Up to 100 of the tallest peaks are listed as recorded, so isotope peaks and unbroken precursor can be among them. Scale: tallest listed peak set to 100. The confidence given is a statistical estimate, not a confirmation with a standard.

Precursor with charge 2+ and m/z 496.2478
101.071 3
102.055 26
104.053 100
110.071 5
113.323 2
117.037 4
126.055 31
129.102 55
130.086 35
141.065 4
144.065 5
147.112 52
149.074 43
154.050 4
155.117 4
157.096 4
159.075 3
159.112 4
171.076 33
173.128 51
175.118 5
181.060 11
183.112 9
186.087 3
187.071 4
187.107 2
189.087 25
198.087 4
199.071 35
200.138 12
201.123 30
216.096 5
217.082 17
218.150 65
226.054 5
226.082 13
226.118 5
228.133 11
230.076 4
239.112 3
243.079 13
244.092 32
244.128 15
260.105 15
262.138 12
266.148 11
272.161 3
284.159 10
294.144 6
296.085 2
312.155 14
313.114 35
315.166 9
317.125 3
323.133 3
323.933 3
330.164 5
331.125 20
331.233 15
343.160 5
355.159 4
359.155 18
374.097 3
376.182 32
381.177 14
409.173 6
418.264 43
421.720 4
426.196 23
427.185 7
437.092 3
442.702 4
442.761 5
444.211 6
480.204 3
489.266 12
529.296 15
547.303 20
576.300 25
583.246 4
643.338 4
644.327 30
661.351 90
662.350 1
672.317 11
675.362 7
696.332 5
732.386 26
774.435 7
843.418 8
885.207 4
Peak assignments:
y1 +K: 147.112
y2 +D: 262.138
y3 +N: 376.182
y4 +I: 489.266
y5 +S: 576.300
y6 +V: 675.362
y7 +G: 732.386
b2 +MQ: 260.105
b3 +G: 317.125
y1-H2O: 129.102
y1-NH3: 130.086
y2-H2O: 244.128
y3-NH3: 359.155
y8-NH3: 843.418
y8-H2O(2+): 421.720
b2-NH3: 243.079
int(SIN): 315.166
int(IND): 343.160
immonium Q: 101.071
immonium M: 104.053
Proposed sequence: MQGVSINDK
Confidence: near certain
Formula: C40H70N12O15S | Monoisotopic mass: 990.4804 Da | Share of listed intensity explained: 32% | Bond coverage: 7 of 8 | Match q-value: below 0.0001
Likely co-fragmented peptide: ESINESLAK (2+, m/z 495.76): b2 217.082, y2 218.150, b3 330.164, y3 331.233, y4 418.264, b4 444.211, y5 547.303, y6 661.351, y7 774.435

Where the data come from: Sample details: material: cell pellet. enzyme=trypsin. Note that the instrument was Q Exactive.